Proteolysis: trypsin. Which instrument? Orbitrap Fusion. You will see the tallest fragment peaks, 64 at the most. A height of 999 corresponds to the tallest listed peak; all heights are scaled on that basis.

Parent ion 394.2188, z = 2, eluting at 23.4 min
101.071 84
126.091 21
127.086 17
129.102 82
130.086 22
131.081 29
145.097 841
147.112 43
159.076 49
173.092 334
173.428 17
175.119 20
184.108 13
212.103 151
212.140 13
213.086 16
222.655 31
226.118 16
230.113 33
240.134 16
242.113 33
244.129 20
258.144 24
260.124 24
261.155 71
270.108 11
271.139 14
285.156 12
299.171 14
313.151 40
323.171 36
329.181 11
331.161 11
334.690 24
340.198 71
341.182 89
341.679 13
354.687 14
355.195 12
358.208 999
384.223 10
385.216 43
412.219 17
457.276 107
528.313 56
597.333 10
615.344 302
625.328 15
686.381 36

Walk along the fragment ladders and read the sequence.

The neutral mass of the precursor (m/z 394.2188, 2+) is 786.423 Da.

The y series is read from the C-terminus and starts from water plus a proton (19.018):
y1 147.112: +128.094 = K
y2 261.155: +114.043 = N
y3 358.208: +97.053 = P
y4 457.276: +99.068 = V
y5 528.313: +71.037 = A
y6 615.344: +87.031 = S
y7 686.381: +71.037 = A
Subtracting the last y ion from MH+: 101.05 = T

From a start of one proton (1.007), the b ions read from the N-terminal end:
b2 173.092: +172.085 = tentatively A + T, order unknown
b3 260.124: +87.032 = S
b4 331.161: +71.037 = A

The spectrum is assigned to TASAVPNK, calculated mass 786.424 Da.

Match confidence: almost certain, 99%
Peak labels:
129.102 → y1-H2O
130.086 → y1-NH3
131.081 → internal AS-CO
145.097 → a2
147.112 → y1
159.076 → internal AS
173.092 → b2
184.108 → internal PN-CO
212.103 → internal PN
230.113 → internal ASA
240.134 → internal SAV-H2O
242.113 → b3-H2O
244.129 → y2-NH3
258.144 → internal SAV
260.124 → b3
261.155 → y2
299.171 → y6-H2O++
313.151 → b4-H2O
329.181 → internal ASAV
331.161 → b4
334.690 → y7-H2O++
340.198 → y3-H2O
341.182 → y3-NH3
355.195 → internal SAVP
358.208 → y3
385.216 → p-H2O++
412.219 → b5-H2O
457.276 → y4
528.313 → y5
597.333 → y6-H2O
615.344 → y6
686.381 → y7